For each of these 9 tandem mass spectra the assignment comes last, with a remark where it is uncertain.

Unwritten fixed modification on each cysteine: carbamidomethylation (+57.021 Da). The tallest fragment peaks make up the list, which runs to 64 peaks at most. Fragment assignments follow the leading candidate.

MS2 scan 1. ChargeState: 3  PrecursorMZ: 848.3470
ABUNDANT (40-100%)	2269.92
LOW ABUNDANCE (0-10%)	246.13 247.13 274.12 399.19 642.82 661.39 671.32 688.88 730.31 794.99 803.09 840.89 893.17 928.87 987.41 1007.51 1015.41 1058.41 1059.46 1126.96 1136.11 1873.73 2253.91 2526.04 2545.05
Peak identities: a2 246.13, b2 274.12, b7 671.32, y18++ 1058.41, y20-NH3++ 1126.96, y20 2269.92
Plausible peptides:
- CLPGSGVCVDCQHNTEGAHCER (low, 60%)
Precursor neutral mass: 2542.019 Da

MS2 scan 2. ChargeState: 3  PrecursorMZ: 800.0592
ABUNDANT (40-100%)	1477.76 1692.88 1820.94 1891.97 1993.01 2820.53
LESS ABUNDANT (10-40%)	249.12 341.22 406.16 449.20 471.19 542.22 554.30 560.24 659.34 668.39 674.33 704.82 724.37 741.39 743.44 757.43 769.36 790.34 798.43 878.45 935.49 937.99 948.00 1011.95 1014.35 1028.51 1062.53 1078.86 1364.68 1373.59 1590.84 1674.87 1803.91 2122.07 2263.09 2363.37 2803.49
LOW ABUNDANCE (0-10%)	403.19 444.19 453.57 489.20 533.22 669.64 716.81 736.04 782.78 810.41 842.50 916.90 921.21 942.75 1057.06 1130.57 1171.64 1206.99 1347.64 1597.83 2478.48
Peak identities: a2 249.12, LLN internal 341.22, b3 406.16, FETA internal 449.20, b4-H2O 489.20, y4 554.30, b5-H2O 560.24, y11-NH3++ 674.33, y6 798.43, y7 935.49, y16-NH3++ 937.99, y11-NH3 1347.64, y11 1364.68, y12 1477.76, y13 1590.84, y14-NH3 1674.87, y15-NH3 1803.91, y15 1820.94, y16 1891.97, y17 1993.01, y18 2122.07
Plausible peptides:
- EFETAETLLNSEVHMLLEHR (very high, 99%)
Monoisotopic mass: 2397.1635 Da
Cleavages seen: 10 of 19
Precursor neutral mass: 2397.156 Da

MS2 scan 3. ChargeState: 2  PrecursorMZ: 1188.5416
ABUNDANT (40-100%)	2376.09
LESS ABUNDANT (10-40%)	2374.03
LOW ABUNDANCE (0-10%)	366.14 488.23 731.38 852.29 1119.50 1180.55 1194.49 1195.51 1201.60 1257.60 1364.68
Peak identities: y4 488.23, b6 731.38, b10 1119.50, y12 1257.60, p 2376.09
Plausible peptides:
- LKETCVSGEDPTQGADLSPDEK (low, 60%)
Precursor neutral mass: 2375.069 Da

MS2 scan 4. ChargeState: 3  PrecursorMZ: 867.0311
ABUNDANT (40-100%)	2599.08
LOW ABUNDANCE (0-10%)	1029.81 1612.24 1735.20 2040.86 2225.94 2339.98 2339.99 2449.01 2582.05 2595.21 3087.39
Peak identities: y16 2040.86, y18 2225.94, y19 2339.98, p 2599.08
Plausible peptides:
- CVNGQCVCHEGFMGKDCKEQR (low, 60%)
Precursor neutral mass: 2598.071 Da

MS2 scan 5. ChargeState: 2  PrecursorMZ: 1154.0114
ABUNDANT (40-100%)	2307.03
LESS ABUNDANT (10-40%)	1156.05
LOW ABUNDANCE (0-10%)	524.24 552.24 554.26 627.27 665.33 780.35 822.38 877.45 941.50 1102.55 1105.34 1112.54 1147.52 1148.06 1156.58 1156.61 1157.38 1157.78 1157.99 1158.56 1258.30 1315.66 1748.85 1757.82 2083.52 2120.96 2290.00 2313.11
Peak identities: b5 552.24, b6 665.33, b7 780.35, y9 1112.54, y18 2120.96, p 2307.03
Plausible peptides:
- ADEHVIDQGDDGDNFYVIER (high, 90%)
Monoisotopic mass: 2306.0087 Da
Cleavages seen: 5 of 19
Precursor neutral mass: 2306.008 Da

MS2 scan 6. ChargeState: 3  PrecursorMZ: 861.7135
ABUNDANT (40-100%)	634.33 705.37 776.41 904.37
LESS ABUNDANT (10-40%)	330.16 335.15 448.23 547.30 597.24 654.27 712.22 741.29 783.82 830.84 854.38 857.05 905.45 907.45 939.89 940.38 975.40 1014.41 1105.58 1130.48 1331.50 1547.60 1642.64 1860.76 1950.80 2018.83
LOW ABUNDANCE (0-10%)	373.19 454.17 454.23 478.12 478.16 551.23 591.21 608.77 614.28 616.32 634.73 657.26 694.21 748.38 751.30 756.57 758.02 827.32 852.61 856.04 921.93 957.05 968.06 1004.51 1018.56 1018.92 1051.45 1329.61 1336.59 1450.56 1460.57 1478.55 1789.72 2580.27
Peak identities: y2 335.15, y3 448.23, CDSD internal 478.12, y4 547.30, b5 597.24, y5-H2O 616.32, y5 634.33, b6 654.27, y6 705.37, b7 741.29, y7 776.41, b15-H2O++ 830.84, b8 854.38, p-NH3+++ 856.04, b16++ 904.37, y8 905.45, y16++ 921.93, b17++ 939.89, b18++ 975.40, b9 1014.41, b19++ 1018.92, y10 1105.58, b12 1331.50, b13-H2O 1460.57, b13 1478.55, b14-H2O 1547.60, b16-H2O 1789.72, b17-H2O 1860.76, b19-H2O 2018.83
Plausible peptides:
- HGDTWGSICDSDFSLEAASVLCR (very high, 99%)
Monoisotopic mass: 2582.1166 Da
Cleavages seen: 14 of 22
Precursor neutral mass: 2582.119 Da

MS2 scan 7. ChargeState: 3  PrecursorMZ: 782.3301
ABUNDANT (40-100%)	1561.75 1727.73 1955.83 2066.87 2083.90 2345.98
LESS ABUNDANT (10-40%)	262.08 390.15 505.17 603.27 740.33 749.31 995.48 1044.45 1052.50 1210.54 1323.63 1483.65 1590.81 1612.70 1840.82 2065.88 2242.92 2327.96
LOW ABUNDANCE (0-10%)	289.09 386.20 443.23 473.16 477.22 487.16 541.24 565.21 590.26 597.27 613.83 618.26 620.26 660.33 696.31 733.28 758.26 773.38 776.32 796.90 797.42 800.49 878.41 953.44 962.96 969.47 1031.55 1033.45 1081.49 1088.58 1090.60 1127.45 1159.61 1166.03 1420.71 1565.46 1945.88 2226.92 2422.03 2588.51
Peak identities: b2 262.08, CQ internal 289.09, b3 390.15, y4 443.23, y8++ 477.22, b4-H2O 487.16, b4 505.17, y9++ 541.24, a5 590.26, y10-NH3++ 597.27, y5 603.27, b5 618.26, b6 733.28, y6 740.33, p-H2O+++ 776.32, y8 953.44, y17-H2O++ 1033.45, y9 1081.49, y10 1210.54, y11 1323.63, y12 1483.65, y13 1612.70, y14 1727.73, y15 1840.82, y16 1955.83, y17-H2O 2065.88, y17-NH3 2066.87, y17 2083.90, y18-NH3 2226.92
Plausible peptides:
- TCQDIDECLEQNVHCGPNR (very high, 99%)
Monoisotopic mass: 2343.9631 Da
Cleavages seen: 13 of 18
Precursor neutral mass: 2343.968 Da

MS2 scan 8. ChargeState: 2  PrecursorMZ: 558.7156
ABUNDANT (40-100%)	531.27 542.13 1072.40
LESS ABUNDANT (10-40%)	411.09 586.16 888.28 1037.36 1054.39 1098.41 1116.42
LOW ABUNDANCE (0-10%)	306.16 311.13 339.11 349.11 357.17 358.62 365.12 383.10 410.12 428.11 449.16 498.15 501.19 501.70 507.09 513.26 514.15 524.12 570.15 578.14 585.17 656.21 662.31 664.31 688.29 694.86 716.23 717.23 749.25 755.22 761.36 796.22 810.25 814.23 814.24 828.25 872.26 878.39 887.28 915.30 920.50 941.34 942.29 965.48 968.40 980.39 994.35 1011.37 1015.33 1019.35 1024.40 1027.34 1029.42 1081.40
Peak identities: nothing assigned
Plausible peptides: not identified
Precursor neutral mass: 1115.417 Da

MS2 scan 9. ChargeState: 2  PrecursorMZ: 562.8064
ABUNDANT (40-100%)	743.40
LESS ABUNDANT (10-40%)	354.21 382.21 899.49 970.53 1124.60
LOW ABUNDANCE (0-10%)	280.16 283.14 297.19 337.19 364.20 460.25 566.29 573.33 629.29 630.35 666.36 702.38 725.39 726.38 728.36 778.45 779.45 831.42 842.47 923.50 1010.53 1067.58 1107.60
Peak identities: nothing assigned
Plausible peptides: none found
Precursor neutral mass: 1123.598 Da

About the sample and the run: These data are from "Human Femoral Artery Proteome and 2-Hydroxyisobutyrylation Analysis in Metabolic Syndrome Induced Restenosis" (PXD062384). In terms of species, the sample is from Homo sapiens. Digested with trypsin. Measured on timsTOF Pro. Processing: isotope clusters collapsed and converted to charge 1; other peaks left as measured.